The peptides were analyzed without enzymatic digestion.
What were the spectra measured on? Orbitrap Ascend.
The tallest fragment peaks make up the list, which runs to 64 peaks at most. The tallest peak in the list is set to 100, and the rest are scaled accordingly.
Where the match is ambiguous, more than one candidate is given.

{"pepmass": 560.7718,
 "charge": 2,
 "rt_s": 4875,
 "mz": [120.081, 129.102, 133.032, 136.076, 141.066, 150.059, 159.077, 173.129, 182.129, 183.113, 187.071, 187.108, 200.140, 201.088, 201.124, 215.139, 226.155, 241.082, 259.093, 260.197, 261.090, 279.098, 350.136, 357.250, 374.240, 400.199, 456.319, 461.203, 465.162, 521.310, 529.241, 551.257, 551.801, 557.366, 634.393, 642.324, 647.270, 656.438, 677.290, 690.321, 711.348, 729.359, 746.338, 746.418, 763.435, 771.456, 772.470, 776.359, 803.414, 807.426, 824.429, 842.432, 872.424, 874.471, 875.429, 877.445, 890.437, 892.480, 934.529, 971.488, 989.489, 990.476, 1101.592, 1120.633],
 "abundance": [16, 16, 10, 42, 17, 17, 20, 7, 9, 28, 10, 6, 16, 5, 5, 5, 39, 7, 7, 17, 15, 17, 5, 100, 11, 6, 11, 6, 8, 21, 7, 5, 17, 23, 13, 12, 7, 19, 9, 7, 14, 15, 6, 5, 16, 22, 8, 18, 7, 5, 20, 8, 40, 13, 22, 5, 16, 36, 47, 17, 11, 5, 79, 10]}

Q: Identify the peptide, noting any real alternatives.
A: YVHELSLEM
Probability: 0.99

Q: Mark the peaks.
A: 136.076 Imm-Y, 150.059 y1, 261.090 y2-H2O, 279.098 y2, 400.199 b3, 461.203 y4-H2O, 529.241 b4, 642.324 b5, 711.348 b6-H2O, 729.359 b6, 824.429 b7-H2O, 842.432 b7, 971.488 b8
Likely co-fragmented peptide: GEYDVTVPKL, 2+, precursor 560.80. Ions: 187.071 b2, 260.197 y2, 350.136 b3, 357.250 y3, 456.319 y4, 465.162 b4, 557.366 y5, 656.438 y6, 771.456 y7, 934.529 y8, 989.489 b9